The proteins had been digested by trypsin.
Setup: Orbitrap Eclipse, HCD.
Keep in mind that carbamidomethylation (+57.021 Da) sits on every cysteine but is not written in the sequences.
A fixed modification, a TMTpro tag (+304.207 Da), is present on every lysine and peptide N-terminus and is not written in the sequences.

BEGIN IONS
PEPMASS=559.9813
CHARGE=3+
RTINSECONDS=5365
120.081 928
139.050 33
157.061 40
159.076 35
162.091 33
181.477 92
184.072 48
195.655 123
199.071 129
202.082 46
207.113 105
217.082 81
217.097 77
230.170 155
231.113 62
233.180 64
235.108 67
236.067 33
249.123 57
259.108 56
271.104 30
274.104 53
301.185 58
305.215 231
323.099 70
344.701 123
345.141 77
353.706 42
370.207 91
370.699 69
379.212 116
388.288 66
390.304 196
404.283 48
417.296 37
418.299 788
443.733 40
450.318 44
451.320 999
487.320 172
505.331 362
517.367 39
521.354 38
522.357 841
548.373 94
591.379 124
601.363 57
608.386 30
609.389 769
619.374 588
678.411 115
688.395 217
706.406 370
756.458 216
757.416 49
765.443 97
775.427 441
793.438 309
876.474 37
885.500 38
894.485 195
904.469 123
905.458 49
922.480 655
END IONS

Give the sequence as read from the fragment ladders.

Since the precursor at m/z 559.9813 has charge 3+, its neutral mass is 1676.922 Da.

y ladder, starting at 19.018 for water plus a proton, read from the C-terminus:
y1 451.320: +432.302 = K(+304.21)
y2 522.357: +71.037 = A
y3 609.389: +87.032 = S
y4 756.458: +147.069 = F
y5 885.500: +129.042 = E
The whole peptide (MH+) lies 792.43 above the last y ion, matching residues left unassigned

Starting from a proton (1.007), the b series reads from the N-terminus:
b1 418.299: +417.292 = L/I with the terminal +304.21
b2 505.331: +87.032 = S
b3 619.374: +114.043 = N
b4 706.406: +87.032 = S
b5 793.438: +87.032 = S
b6 922.480: +129.042 = E

Record: peptide ISNSSEFSAK, matched; mass 1676.923 Da, calculated. The masses do not tell L from I, so that choice is not read from the ladders.

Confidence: almost certain
Peak assignments:
451.320 y_1
522.357 y_2
609.389 y_3
756.458 y_4
885.500 y_5
418.299 b_1
505.331 b_2
619.374 b_3
706.406 b_4
793.438 b_5
922.480 b_6
487.320 b_2-H2O
601.363 b_3-H2O
688.395 b_4-H2O
775.427 b_5-H2O
904.469 b_6-H2O
905.458 b_6-NH3
390.304 a_1
591.379 a_3
678.411 a_4
765.443 a_5
894.485 a_6
159.076 internal SA
184.072 internal SN-H2O
199.071 internal SE-H2O
202.082 internal SN
207.113 internal FS-CO
217.082 internal SE
217.097 internal FS-H2O
235.108 internal FS
120.081 immonium F
305.215 whole tag